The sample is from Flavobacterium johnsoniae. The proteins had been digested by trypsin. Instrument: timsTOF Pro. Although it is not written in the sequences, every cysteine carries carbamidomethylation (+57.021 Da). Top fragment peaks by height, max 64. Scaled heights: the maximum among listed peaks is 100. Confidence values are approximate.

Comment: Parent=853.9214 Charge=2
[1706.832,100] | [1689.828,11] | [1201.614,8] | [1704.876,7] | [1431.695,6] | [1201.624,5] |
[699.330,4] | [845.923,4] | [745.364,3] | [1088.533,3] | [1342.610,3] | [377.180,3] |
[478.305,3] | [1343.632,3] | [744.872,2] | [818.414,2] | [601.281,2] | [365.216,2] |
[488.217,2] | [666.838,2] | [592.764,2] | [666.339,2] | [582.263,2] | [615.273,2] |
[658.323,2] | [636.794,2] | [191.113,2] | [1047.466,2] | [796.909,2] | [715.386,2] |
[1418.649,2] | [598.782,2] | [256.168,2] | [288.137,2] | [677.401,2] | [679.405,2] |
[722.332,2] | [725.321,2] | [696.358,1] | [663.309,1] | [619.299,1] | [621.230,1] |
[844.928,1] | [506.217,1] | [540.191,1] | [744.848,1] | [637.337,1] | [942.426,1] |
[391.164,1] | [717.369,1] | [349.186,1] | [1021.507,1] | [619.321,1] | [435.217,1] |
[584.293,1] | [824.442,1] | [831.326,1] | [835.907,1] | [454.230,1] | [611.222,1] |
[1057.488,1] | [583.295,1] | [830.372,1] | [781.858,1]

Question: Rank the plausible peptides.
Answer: AFGTEICNHQAIAFK
Confidence in the match: very high

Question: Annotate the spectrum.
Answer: 349.186 = a4, 365.216 = y3, 377.180 = b4, 478.305 = y4, 488.217 = b5-H2O, 506.217 = b5, 615.273 = b11++, 619.299 = b6, 663.309 = b12-NH3++, 677.401 = y6, 744.872 = y13++, 818.414 = y14++, 844.928 = precursor-H2O++, 1088.533 = y9, 1201.614 = y10, 1342.610 = b12, 1431.695 = y12, 1706.832 = precursor

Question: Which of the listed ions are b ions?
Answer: b4, b5, b6, b11 and b12.